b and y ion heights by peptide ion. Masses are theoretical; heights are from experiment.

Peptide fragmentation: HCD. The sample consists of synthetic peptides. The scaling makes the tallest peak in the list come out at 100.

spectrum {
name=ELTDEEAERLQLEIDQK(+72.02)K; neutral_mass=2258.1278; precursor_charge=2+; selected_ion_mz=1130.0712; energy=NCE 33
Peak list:
(147.11 : 24) [y1]
(243.13 : 22) [b2]
(347.23 : 100) [y2]
(475.29 : 38) [y3]
(590.31 : 60) [y4]
(703.40 : 40) [y5]
(832.44 : 17) [y6]
(836.45 : 11) [y13²⁺]
(900.97 : 18) [y14²⁺]
(945.53 : 16) [y7]
(958.48 : 10) [y15²⁺]
(1009.01 : 12) [y16²⁺]
(1314.62 : 27) [b11]
(1427.70 : 21) [b12]
(1556.74 : 47) [b13]
(1669.83 : 21) [b14]
(1784.85 : 60) [b15]
(1912.91 : 22) [b16]
}

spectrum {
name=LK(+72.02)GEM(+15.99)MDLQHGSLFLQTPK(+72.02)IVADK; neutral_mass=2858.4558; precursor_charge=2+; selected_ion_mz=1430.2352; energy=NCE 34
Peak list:
(147.11 : 18) [y1]
(262.14 : 29) [y2]
(314.21 : 11) [b2]
(333.18 : 40) [y3]
(371.23 : 13) [b3]
(432.25 : 50) [y4]
(545.33 : 29) [y5]
(842.50 : 100) [y7]
(943.55 : 39) [y8]
(1184.69 : 15) [y10]
(1271.58 : 24) [b10]
(1725.95 : 14) [y15]
}

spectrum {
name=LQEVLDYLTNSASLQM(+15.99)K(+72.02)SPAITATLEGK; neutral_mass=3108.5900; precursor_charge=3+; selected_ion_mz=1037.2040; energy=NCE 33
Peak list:
(147.11 : 11) [y1]
(204.13 : 21) [y2]
(242.15 : 49) [b2]
(333.18 : 18) [y3]
(371.19 : 41) [b3]
(446.26 : 18) [y4]
(470.26 : 19) [b4]
(500.79 : 5) [y10²⁺]
(547.31 : 23) [y5]
(583.34 : 5) [b5]
(618.35 : 23) [y6]
(698.37 : 13) [b6]
(717.88 : 7) [y13²⁺]
(719.39 : 53) [y7]
(832.48 : 14) [y8]
(861.44 : 15) [b7]
(903.51 : 6) [y9]
(974.52 : 8) [b8]
(1000.57 : 100) [y10]
(1087.60 : 61) [y11]
(1276.64 : 3) [b11]
(1287.72 : 23) [y12]
(1347.68 : 6) [b12]
(1434.73 : 14) [y26²⁺]
(1434.75 : 14) [y13]
(1762.93 : 3) [y16]
}

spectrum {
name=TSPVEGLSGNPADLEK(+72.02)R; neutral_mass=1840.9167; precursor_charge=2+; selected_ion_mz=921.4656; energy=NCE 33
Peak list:
(175.12 : 24) [y1]
(189.09 : 3) [b2]
(286.14 : 7) [b3]
(375.24 : 23) [y2]
(385.21 : 7) [b4]
(504.28 : 9) [y3]
(514.25 : 2) [b5]
(571.27 : 2) [b6]
(617.36 : 35) [y4]
(684.36 : 4) [b7]
(732.39 : 11) [y5]
(771.39 : 3) [b8]
(803.43 : 4) [y6]
(827.43 : 17) [y15²⁺]
(900.48 : 91) [y7]
(1014.52 : 13) [y8]
(1071.54 : 53) [y9]
(1158.57 : 100) [y10]
(1271.66 : 21) [y11]
(1328.68 : 59) [y12]
(1338.65 : 3) [b14]
(1457.72 : 48) [y13]
(1556.79 : 6) [y14]
(1653.84 : 3) [y15]
(1667.81 : 2) [b16]
}

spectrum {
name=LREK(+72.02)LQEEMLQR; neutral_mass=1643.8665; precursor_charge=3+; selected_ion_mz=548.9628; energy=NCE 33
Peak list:
(175.12 : 66) [y1]
(208.63 : 1) [y3²⁺]
(270.19 : 9) [b2]
(274.15 : 3) [y4²⁺]
(300.18 : 27) [b4²⁺]
(303.18 : 24) [y2]
(356.72 : 6) [b5²⁺]
(399.24 : 18) [b3]
(416.26 : 97) [y3]
(420.75 : 5) [b6²⁺]
(467.23 : 3) [y7²⁺]
(485.27 : 3) [b7²⁺]
(547.30 : 75) [y4]
(599.35 : 100) [b4]
(676.34 : 66) [y5]
(712.44 : 60) [b5]
(766.40 : 1) [y11²⁺]
(805.39 : 79) [y6]
(840.49 : 27) [b6]
(933.45 : 20) [y7]
(969.54 : 11) [b7]
(1046.53 : 2) [y8]
(1098.58 : 13) [b8]
(1229.62 : 2) [b9]
}